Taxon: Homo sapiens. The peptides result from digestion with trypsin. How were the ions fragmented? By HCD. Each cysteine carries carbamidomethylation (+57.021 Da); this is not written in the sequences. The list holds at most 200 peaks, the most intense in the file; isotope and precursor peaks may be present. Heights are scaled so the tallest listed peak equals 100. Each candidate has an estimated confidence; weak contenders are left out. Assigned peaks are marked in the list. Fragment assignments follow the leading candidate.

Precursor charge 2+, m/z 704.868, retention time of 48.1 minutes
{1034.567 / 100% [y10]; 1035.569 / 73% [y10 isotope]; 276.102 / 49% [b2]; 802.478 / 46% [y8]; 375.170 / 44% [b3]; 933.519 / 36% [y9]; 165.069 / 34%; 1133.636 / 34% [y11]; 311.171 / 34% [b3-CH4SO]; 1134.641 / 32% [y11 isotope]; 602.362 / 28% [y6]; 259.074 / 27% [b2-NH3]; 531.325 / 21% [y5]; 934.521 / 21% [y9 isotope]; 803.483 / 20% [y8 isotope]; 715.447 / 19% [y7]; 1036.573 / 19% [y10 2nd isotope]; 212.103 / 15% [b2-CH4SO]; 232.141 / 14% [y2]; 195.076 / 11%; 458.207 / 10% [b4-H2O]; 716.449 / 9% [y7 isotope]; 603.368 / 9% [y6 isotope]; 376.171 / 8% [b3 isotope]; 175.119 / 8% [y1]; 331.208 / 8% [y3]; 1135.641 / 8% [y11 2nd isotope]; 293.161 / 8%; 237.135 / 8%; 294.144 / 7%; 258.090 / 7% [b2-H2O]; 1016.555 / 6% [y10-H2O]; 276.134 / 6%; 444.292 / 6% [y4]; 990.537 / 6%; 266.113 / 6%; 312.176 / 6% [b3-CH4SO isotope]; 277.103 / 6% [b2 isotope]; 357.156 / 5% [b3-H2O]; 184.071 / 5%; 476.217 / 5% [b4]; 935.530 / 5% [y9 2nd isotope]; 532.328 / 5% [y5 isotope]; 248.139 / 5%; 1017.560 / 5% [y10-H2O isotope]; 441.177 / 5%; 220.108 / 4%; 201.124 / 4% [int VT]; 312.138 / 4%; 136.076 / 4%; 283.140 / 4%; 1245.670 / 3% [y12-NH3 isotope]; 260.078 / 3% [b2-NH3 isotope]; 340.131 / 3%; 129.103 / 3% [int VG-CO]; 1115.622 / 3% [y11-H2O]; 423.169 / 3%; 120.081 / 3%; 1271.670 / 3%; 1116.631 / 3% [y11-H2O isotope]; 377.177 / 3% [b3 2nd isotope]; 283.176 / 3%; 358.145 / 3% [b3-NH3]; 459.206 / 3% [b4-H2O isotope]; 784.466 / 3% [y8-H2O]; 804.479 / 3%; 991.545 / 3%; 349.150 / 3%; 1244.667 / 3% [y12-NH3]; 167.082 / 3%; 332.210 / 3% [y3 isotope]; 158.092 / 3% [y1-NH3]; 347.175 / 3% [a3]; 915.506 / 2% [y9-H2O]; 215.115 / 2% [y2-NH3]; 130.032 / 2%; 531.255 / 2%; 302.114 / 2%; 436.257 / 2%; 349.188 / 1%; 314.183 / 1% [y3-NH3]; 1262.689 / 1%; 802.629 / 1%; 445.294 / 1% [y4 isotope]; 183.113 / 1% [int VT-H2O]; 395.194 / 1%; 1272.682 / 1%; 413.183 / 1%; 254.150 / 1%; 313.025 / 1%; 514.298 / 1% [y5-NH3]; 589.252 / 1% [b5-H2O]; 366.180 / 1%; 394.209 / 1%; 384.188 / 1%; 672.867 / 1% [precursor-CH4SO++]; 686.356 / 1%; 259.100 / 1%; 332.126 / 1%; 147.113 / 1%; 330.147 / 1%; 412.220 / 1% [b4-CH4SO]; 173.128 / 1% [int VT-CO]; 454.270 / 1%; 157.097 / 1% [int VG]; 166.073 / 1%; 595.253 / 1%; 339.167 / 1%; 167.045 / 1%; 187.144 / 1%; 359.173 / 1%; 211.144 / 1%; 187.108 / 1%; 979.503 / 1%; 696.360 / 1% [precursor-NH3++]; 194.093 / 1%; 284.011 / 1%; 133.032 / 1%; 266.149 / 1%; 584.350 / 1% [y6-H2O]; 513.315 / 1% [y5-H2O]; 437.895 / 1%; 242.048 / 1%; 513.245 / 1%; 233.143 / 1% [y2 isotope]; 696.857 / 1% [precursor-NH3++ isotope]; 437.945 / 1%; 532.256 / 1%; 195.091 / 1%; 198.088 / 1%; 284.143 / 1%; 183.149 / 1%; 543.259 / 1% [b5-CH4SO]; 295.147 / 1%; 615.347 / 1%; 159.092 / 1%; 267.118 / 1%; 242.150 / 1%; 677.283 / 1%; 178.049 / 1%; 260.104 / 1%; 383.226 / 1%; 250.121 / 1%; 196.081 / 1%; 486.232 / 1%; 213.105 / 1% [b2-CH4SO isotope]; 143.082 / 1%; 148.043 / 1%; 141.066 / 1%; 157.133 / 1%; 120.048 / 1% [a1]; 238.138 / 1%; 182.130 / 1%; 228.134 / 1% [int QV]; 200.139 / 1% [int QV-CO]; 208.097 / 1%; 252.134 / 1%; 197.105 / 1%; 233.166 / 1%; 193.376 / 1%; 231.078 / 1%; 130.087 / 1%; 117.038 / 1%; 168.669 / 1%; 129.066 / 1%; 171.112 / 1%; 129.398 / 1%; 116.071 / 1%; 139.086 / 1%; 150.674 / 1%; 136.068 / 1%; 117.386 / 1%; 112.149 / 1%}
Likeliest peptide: M(+15.99)QVTMSLASLVGR
Estimated confidence: 99%
PTMs: oxidation on M1
Molecular formula: C58H105N17O19S2
Monoisotopic mass: 1407.7214 Da
Intensity explained: 80%
Bond coverage: 11 of 12
Protein match: Dedicator of cytokinesis protein 8 (DOCK8, Q8NF50)
Position in protein: 1549-1561
Neutral mass: 1407.721 Da
Order not fixed by the main ion series: M1-Q2